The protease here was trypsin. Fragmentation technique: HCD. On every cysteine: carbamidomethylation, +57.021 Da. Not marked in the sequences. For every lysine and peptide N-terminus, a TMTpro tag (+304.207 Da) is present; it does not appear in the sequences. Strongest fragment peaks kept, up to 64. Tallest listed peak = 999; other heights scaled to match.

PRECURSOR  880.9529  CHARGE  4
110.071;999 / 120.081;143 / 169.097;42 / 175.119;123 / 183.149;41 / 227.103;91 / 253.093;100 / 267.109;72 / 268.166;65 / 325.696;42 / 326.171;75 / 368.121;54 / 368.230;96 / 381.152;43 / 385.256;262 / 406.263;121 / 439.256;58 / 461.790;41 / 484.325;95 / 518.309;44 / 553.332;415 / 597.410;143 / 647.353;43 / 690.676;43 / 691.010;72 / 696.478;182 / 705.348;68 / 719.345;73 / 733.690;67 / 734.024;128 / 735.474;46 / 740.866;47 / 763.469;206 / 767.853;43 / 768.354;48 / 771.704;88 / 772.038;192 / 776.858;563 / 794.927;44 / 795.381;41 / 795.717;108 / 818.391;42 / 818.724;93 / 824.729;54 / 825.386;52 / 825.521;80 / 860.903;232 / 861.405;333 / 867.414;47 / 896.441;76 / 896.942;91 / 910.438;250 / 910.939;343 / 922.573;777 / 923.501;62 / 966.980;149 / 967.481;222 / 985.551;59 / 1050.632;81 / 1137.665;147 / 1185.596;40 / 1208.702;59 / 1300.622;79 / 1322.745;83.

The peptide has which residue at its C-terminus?
The residue is arginine (R).

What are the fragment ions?
175.119 -> y1, 385.256 -> y3, 484.325 -> y4, 597.410 -> y5, 696.478 -> y6, 825.521 -> y7, 922.573 -> y8, 461.790 -> y8^2, 1050.632 -> y9, 1137.665 -> y10, 1208.702 -> y11, 1322.745 -> y12, 794.927 -> y14^2, 406.263 -> b1, 553.332 -> b2, 763.469 -> b4, 923.501 -> b5, 1185.596 -> b7, 1300.622 -> b8, 719.345 -> b9^2, 776.858 -> b10^2, 825.386 -> b11^2, 860.903 -> b12^2, 910.438 -> b13^2, 966.980 -> b14^2, 690.676 -> b15^3, 733.690 -> b16^3, 771.704 -> b17^3, 795.381 -> b18^3, 368.230 -> y3-NH3, 767.853 -> b10-H2O^2, 735.474 -> a4, 169.097 -> internal-PA, 227.103 -> internal-PE, 253.093 -> internal-DH, 267.109 -> internal-HE, 268.166 -> internal-PAV, 326.171 -> internal-PEV, 368.121 -> internal-DDH, 381.152 -> internal-HEN, 439.256 -> internal-PEVL, 518.309 -> internal-PAVIH, 647.353 -> internal-PAVIHE, 110.071 -> H immonium, 120.081 -> F immonium, 691.010 -> b15^3 isotope, 734.024 -> b16^3 isotope, 768.354 -> b10-H2O^2 isotope, 772.038 -> b17^3 isotope, 795.717 -> b18^3 isotope, 861.405 -> b12^2 isotope, 910.939 -> b13^2 isotope, 967.481 -> b14^2 isotope

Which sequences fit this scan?
TFPLCFDDHDPAVIHENASQPEVLVPIR
Confidence in the match: near certain, 99%

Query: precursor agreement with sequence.
+1.2 ppm, based on a calculated m/z of 880.9518.

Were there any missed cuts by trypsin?
Zero.

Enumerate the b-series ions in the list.
b1, b2, b4, b5, b7, b8, b9, b10, b11, b12, b13, b14, b15, b16, b17 and b18.